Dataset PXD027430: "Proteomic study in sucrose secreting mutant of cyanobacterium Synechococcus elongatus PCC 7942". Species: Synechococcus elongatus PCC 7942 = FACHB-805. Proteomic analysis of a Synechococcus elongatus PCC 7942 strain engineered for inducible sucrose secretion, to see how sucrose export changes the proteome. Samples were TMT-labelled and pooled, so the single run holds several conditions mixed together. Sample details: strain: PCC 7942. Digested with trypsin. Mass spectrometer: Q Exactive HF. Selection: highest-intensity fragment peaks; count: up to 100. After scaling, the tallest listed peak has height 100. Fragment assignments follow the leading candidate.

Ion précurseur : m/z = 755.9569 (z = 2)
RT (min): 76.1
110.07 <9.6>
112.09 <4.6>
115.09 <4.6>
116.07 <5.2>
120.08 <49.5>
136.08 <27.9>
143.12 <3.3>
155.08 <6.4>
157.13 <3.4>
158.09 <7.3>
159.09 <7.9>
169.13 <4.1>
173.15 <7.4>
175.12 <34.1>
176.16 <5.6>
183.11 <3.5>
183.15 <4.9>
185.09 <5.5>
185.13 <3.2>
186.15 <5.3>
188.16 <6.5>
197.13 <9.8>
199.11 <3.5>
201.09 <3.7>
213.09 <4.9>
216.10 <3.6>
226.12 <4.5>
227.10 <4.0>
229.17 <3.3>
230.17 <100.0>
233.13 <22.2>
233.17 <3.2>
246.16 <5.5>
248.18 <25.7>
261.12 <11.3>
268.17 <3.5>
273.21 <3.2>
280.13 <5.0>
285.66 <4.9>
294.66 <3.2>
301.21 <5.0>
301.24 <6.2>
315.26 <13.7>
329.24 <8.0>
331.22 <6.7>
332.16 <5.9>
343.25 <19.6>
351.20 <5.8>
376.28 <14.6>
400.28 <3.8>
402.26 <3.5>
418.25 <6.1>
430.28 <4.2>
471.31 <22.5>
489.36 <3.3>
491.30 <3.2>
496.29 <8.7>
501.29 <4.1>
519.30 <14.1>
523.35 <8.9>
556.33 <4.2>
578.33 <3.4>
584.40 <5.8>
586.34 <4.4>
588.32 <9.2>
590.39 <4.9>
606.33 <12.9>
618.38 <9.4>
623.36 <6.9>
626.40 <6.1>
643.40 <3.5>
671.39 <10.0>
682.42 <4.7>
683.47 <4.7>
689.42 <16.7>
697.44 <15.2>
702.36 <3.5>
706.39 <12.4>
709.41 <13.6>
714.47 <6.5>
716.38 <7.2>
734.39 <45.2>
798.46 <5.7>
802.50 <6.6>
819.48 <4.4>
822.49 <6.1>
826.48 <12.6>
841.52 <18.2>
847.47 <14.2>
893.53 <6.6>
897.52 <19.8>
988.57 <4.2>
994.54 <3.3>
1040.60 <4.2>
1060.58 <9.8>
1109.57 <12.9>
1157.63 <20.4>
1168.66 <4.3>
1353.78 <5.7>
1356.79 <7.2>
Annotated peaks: 120.08 (imm. F) | 230.17 (tag ion) | 315.26 (a1) | 343.25 (b1) | 471.31 (b2) | 523.35 (y2) | 590.39 (a3) | 618.38 (b3) | 689.42 (b4) | 709.41 (y4) | 802.50 (b5) | 822.49 (y5) | 841.52 (b6-H2O) | 893.53 (y6) | 988.57 (b7) | 1040.60 (y7) | 1168.66 (y8)
Sequence: (+229.16)-IQFAIGEK(+229.16)F
Probability correct: 99%
Next best: none in contention
Modified residues: a TMT 6/10/11-plex tag on the N-terminus and a TMT 6/10/11-plex tag on K8
Molecular formula: C67[13C]8H117N13[15N]2O17
Calculated monoisotopic mass: 1509.8961 Da
Matched intensity: 32%
Observed mass: 1509.899 Da